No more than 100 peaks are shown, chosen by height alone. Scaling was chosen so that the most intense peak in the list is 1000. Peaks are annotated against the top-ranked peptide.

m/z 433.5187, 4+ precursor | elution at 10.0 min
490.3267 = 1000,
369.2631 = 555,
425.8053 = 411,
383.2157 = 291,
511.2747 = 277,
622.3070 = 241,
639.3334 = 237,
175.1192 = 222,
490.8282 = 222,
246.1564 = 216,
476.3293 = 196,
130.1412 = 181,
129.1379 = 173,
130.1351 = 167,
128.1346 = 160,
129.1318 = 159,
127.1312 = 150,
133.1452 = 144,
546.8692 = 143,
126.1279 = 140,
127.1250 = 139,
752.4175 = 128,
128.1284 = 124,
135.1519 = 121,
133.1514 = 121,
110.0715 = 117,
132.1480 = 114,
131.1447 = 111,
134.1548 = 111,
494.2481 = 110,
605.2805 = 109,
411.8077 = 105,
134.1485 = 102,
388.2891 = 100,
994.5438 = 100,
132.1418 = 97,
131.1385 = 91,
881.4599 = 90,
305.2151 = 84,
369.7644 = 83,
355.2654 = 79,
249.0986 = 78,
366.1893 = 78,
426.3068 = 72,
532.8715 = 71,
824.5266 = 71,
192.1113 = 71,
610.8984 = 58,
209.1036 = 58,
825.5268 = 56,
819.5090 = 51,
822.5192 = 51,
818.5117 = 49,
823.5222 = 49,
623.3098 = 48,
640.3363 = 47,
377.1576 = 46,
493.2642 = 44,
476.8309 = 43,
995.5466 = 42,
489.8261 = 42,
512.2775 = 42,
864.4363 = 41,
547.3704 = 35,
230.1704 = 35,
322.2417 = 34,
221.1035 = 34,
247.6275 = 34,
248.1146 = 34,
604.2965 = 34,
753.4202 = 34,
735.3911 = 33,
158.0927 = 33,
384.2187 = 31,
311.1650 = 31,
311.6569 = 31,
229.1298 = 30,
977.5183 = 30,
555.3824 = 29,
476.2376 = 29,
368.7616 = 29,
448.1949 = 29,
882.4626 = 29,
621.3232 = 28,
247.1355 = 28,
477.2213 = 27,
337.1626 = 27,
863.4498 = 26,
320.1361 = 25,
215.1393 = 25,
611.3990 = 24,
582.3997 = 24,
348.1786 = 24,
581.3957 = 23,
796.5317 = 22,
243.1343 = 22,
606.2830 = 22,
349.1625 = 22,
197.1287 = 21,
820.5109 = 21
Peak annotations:
110.0715 → Imm-H
126.1279 → reporter
127.1250 → reporter
127.1312 → reporter
128.1284 → reporter
128.1346 → reporter
129.1318 → reporter
129.1379 → reporter
130.1351 → reporter
130.1412 → reporter
131.1385 → reporter
131.1447 → reporter
132.1418 → reporter
132.1480 → reporter
133.1452 → reporter
133.1514 → reporter
134.1485 → reporter
134.1548 → reporter
135.1519 → reporter
158.0927 → y1-NH3
175.1192 → y1
192.1113 → y3++
209.1036 → int HA
215.1393 → int LE-CO
229.1298 → y2-NH3
243.1343 → int LE
246.1564 → y2
247.6275 → y4-NH3++
305.2151 → cleaved tag
311.6569 → y5-NH3++
337.1626 → int QHA
366.1893 → y3-NH3
369.2631 → b1++
369.7644 → b1++ isotope
383.2157 → y3
384.2187 → y3 isotope
425.8053 → b2++
426.3068 → b2++ isotope
490.3267 → b3++
490.8282 → b3++ isotope
493.2642 → y4-H2O
494.2481 → y4-NH3
511.2747 → y4
512.2775 → y4 isotope
546.8692 → b4++
547.3704 → b4++ isotope
610.8984 → b5++
611.3990 → b5++ isotope
622.3070 → y5-NH3
623.3098 → y5-NH3 isotope
639.3334 → y5
640.3363 → y5 isotope
735.3911 → y6-NH3
752.4175 → y6
753.4202 → y6 isotope
863.4498 → y7-H2O
864.4363 → y7-NH3
881.4599 → y7
882.4626 → y7 isotope
977.5183 → y8-NH3
994.5438 → y8
995.5466 → y8 isotope
Assignment: (+304.21)-K(+304.21)LEIQQHAR (very strong)
Modifications: a TMTpro tag on the N-terminus and a TMTpro tag on K1
Molecular formula: C64[13C]14H133N19[15N]4O20
Matched intensity: 82%
Backbone bonds with an ion: 8 of 8
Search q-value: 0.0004
Source protein: Large ribosomal subunit protein eL43A (RPL43A, P0CX25)
Location: 28-36
Precursor neutral mass: 1730.046 Da

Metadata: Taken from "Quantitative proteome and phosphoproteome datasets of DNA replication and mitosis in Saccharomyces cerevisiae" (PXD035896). Origin (species): Saccharomyces cerevisiae. Conditions of this sample: strain: W303; material: cells; genotype: wild type; medium: YEPD (yeast extract, peptone, glucose); method: TMT isobaric labelling. Digestion: trypsin. The experiment used HCD for fragmentation.